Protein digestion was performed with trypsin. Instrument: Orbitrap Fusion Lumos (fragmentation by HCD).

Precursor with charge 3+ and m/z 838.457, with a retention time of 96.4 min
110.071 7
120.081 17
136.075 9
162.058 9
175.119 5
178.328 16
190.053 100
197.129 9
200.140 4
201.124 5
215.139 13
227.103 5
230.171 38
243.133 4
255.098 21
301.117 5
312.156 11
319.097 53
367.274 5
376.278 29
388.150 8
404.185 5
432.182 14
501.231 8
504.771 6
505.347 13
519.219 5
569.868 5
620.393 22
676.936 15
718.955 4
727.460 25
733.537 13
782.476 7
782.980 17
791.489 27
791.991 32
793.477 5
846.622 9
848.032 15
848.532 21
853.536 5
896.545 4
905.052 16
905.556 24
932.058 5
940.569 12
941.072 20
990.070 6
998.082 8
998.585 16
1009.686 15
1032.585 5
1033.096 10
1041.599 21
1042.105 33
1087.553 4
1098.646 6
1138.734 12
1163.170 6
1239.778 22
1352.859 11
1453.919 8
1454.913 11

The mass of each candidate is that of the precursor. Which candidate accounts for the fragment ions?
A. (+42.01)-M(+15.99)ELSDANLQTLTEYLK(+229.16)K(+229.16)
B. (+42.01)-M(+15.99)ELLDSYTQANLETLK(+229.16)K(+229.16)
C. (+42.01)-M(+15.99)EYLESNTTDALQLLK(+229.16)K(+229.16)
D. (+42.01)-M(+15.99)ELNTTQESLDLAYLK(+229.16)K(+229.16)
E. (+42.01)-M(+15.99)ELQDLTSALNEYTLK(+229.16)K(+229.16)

Answer: A
The b and y ion matches total 24 for A, 8 for B, 6 for C, 10 for D and 10 for E.

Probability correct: 99%
Labelled peaks: 376.278 y1, 733.537 y2, 367.274 y2(2+), 846.622 y3, 1009.686 y4, 505.347 y4(2+), 1138.734 y5, 569.868 y5(2+), 1239.778 y6, 620.393 y6(2+), 1352.859 y7, 676.936 y7(2+), 1453.919 y8, 727.460 y8(2+), 791.489 y9(2+), 848.032 y10(2+), 905.052 y11(2+), 940.569 y12(2+), 998.082 y13(2+), 1041.599 y14(2+), 190.053 b1, 319.097 b2, 432.182 b3, 519.219 b4, 782.476 y9-H2O(2+), 782.980 y9-NH3(2+), 896.545 y11-NH3(2+), 932.058 y12-NH3(2+), 1033.096 y14-NH3(2+), 255.098 b2-CH4SO, 162.058 a1, 404.185 a3, 197.129 internal TL-H2O, 201.124 internal LS, 215.139 internal TL, 243.133 internal EL, 301.117 internal DAN, 388.150 internal SDAN, 136.075 imm Y, 230.171 intact tag, 791.991 y9(2+) 13C, 848.532 y10(2+) 13C, 905.556 y11(2+) 13C, 941.072 y12(2+) 13C, 998.585 y13(2+) 13C, 1042.105 y14(2+) 13C, 1454.913 y8 13C